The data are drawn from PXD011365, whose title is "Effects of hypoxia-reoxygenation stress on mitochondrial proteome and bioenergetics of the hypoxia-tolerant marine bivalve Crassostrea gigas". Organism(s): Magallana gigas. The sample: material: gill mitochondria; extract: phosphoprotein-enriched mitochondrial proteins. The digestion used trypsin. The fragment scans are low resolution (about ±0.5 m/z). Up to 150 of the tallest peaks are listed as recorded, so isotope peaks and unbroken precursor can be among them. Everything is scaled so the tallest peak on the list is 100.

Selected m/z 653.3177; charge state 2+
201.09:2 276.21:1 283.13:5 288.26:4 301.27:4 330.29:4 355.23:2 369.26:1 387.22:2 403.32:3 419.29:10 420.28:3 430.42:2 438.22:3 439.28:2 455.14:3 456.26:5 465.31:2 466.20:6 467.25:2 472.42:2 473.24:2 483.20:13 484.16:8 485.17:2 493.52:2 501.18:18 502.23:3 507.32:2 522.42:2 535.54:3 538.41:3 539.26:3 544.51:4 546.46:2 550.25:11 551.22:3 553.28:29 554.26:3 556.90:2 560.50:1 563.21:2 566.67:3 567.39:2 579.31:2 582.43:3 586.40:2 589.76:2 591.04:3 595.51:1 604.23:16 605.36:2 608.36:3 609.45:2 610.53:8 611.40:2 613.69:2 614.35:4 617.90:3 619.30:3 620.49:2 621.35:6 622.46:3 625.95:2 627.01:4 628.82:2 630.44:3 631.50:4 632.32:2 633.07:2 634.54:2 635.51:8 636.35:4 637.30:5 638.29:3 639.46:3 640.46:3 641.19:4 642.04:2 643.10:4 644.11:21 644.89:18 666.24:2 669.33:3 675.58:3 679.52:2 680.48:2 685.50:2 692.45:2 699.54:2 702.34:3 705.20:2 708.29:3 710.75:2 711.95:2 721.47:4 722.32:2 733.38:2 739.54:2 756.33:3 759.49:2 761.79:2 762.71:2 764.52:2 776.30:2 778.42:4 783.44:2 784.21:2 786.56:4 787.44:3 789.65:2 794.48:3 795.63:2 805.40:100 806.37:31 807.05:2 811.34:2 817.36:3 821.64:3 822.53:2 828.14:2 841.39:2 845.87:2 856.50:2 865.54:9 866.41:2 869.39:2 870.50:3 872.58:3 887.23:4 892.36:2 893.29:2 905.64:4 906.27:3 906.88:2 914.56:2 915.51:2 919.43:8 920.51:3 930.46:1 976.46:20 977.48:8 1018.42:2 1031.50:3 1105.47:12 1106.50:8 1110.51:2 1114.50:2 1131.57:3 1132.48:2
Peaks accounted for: b(2) 201.09, y(2) 288.26, b(4) 387.22, y(3) 419.29, y(3) isotope 420.28, b(5)-H2O 483.20, b(5) 501.18, b(5) isotope 502.23, y(4) 550.25, y(4) isotope 551.22, y(10)^2+ 553.28, y(5)-NH3 604.23, y(5)-NH3 isotope 605.36, y(5) 621.35, precursor-H2O^2+ 644.11, y(6) 708.29, b(8) 756.33, y(7) 805.40, y(7) isotope 806.37, y(8) 919.43, y(8) isotope 920.51, y(9) 976.46, y(9) isotope 977.48, b(10) 1018.42, y(10) 1105.47, y(10) isotope 1106.50, b(11) 1131.57, b(11) isotope 1132.48
Call: SIEGNPSAMMIR
Match probability: 99%
PTMs: none | Formula: C53H92N16O18S2 | Error: -0.6 ppm